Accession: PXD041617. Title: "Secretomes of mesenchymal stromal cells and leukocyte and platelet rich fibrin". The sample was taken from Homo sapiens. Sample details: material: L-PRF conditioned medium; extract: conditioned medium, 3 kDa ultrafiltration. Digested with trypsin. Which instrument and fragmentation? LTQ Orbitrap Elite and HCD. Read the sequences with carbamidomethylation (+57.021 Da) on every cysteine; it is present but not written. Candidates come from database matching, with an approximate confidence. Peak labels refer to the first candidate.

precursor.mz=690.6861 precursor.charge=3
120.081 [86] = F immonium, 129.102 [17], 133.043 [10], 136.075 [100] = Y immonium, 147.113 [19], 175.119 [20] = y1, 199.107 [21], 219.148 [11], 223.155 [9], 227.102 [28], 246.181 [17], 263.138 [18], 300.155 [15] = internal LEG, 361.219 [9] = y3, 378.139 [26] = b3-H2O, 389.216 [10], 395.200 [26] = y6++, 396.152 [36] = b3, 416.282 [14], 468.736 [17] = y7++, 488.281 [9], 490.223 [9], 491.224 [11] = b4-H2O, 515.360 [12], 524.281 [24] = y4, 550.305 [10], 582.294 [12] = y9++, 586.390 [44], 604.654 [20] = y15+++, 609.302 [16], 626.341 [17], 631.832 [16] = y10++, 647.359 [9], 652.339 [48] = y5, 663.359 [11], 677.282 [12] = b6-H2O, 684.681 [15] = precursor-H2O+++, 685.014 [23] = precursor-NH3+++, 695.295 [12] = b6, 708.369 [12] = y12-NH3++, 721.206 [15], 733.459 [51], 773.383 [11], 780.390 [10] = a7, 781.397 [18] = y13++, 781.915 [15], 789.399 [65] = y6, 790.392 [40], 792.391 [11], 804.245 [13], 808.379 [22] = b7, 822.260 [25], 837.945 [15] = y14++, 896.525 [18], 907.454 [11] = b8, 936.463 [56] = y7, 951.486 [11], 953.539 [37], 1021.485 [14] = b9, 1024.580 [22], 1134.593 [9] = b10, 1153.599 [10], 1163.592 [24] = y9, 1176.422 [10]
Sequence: EEHLEGIVNIFHQYSVR
Est. probability: 0.99
Calculated mass: 2069.0330 Da | Explained intensity: 57% | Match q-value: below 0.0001 | Source protein: Protein S100-A12 (S100A12, P80511) | Residues: 5-21 | Measured neutral mass: 2069.036 Da